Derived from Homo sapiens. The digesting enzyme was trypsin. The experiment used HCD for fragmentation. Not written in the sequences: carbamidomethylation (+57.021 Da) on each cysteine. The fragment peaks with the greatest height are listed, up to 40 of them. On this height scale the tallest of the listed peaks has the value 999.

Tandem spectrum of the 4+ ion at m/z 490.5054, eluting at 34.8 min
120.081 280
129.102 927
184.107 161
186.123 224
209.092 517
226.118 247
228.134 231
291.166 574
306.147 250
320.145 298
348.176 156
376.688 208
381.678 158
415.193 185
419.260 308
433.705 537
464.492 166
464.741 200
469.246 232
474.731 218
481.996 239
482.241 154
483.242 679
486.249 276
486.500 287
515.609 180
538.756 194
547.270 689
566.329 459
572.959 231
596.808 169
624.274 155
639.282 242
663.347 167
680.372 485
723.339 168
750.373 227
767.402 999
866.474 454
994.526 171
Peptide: NKGDSHLNVQVSNFKSGK (prob. 0.98)
Chemical formula: C83H135N27O28
Theoretical neutral mass: 1957.9970 Da
Intensity explained: 80%
Taxon: Homo sapiens
Residues whose order the peaks leave open: N1-K2, G3-D4, S5-H6, S16-K18
Peak annotations:
* 120.081 = Imm-F
* 129.102 = y1-H2O
* 186.123 = y2-H2O
* 226.118 = b2-NH3
* 228.134 = internal LN
* 291.166 = y3
* 320.145 = b6++
* 376.688 = b7++
* 415.193 = b4
* 419.260 = y4
* 433.705 = b8++
* 474.731 = b9-NH3++
* 483.242 = b9++
* 486.249 = parent-NH3++++
* 486.500 = parent-NH3++++ isotope
* 515.609 = y14+++
* 538.756 = b10-NH3++
* 547.270 = b10++
* 566.329 = y5
* 572.959 = y16+++
* 596.808 = b11++
* 639.282 = b6
* 663.347 = y6-NH3
* 680.372 = y6
* 750.373 = y7-NH3
* 767.402 = y7
* 866.474 = y8
* 994.526 = y9